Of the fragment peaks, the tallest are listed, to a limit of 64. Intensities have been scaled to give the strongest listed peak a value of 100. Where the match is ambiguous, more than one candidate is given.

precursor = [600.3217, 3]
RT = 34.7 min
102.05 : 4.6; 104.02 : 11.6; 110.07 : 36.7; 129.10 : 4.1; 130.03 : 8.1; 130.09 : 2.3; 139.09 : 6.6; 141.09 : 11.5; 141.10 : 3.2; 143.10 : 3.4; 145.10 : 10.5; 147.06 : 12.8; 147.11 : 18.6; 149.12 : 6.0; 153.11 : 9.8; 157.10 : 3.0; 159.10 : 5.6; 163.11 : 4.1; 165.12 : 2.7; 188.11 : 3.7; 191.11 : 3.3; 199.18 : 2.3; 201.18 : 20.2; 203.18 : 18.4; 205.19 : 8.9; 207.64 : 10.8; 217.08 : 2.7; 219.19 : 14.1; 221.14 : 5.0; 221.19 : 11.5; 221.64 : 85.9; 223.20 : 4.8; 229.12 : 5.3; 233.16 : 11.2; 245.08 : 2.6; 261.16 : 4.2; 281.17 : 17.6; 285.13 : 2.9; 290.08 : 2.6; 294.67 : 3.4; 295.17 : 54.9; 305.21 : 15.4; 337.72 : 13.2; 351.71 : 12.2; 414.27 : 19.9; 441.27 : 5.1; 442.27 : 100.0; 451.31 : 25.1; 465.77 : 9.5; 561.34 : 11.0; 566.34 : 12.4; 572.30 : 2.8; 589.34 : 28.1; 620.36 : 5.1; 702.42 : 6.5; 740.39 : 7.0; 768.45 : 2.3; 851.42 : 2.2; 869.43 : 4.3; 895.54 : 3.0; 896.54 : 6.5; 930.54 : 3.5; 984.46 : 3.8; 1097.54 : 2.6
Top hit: (+304.21)-HFILDEC(+71.04)DK(+304.21) - 0.90
PTMs: an iTRAQ 8-plex tag on the N-terminus, propionamide on C7 and an iTRAQ 8-plex tag on K9
Calculated monoisotopic mass: 1797.9545 Da
Error: -6.2 ppm
Bonds covered: 8 of 8
Labelled peaks:
102.05 → immonium E
110.07 → immonium H
217.08 → internal-DE-CO
221.64 → b1 2+
229.12 → internal-LD
233.16 → internal-FI-CO
245.08 → internal-DE
261.16 → internal-FI
290.08 → internal-C(+71.04)D
295.17 → b2 2+
305.21 → tag ion
351.71 → b3 2+
414.27 → a1
442.27 → b1
451.31 → y1
465.77 → b5 2+
561.34 → a2
566.34 → y2
589.34 → b2
702.42 → b3
740.39 → y3
851.42 → y4-H2O
869.43 → y4
930.54 → b5
984.46 → y5
1097.54 → y6

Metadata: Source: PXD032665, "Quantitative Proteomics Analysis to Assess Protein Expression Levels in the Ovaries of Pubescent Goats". The sample material stems from Capra hircus. Recorded for this sample: strain: Anhui white goat; material: ovary; itraq mix: prepubertal and pubertal ovaries. Proteins were cut into peptides with trypsin. MS/MS acquired on Q Exactive HF.